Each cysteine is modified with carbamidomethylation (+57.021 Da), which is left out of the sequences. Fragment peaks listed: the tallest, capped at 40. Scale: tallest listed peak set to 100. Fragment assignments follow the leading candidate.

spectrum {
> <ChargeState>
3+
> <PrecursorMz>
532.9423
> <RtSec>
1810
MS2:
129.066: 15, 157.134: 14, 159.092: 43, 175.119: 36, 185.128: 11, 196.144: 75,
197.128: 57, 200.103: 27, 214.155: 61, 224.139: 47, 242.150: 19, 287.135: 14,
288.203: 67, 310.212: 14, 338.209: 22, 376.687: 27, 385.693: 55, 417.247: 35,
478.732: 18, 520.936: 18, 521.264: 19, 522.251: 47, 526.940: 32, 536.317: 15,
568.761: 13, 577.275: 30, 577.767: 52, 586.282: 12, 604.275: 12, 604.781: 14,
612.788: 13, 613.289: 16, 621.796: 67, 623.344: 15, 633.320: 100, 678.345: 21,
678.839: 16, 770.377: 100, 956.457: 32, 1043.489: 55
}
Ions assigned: 175.119 y1, 288.203 y2, 417.247 y3, 633.320 y5, 770.377 y6, 385.693 y6^2, 956.457 y7, 478.732 y7^2, 1043.489 y8, 522.251 y8^2, 586.282 y9^2, 621.796 y10^2, 242.150 b2, 376.687 y6-H2O^2, 577.275 y9-H2O^2, 577.767 y9-NH3^2, 612.788 y10-H2O^2, 613.289 y10-NH3^2, 224.139 b2-H2O, 338.209 b3-NH3, 536.317 b5-H2O, 214.155 a2, 526.940 prec-H2O^3, 157.134 int IA-CO, 185.128 int IA, 200.103 int AQ, 287.135 int AQS, 159.092 imm(W)
Likeliest peptide: QLIAQSWHTDEIR 99%
Modified residues: none
Theoretical neutral mass: 1595.8056 Da
Backbone bonds with an ion: 10 of 12
Observed mass: 1595.805 Da
Order taken from the database: Q1-L2, T9-D10

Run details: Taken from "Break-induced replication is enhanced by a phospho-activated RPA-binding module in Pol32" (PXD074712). The study's record names Escherichia coli and Saccharomyces cerevisiae. Recorded for this sample: material: recombinant Trx-Pol32 RBM (aa 248-264) fusion protein expressed in E. coli; treatment: in vitro kinase reaction with TAP-tagged Cka2. Enzyme: trypsin. For these measurements the instrument was Orbitrap Exploris 480 and fragmentation was done by HCD.